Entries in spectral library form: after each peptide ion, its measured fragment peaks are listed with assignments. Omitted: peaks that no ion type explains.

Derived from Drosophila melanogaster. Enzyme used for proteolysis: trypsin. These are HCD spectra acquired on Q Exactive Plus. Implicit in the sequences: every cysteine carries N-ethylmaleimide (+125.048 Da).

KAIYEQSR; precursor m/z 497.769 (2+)
84.081 (I=999) (Imm-K-NH3)
86.097 (I=222) (Imm-L/I)
101.072 (I=111) (Imm-Q)
112.088 (I=125) (Imm-R-NH3)
136.076 (I=152) (Imm-Y)
175.119 (I=367) (y_1+)
200.140 (I=106) (b_2+)
313.224 (I=99) (b_3+)
489.258 (I=178) (precursor-NH3++)
519.250 (I=115) (y_4+)
682.317 (I=219) (y_5+)
795.399 (I=354) (y_6+)
866.439 (I=392) (y_7+)
Certainty: 99%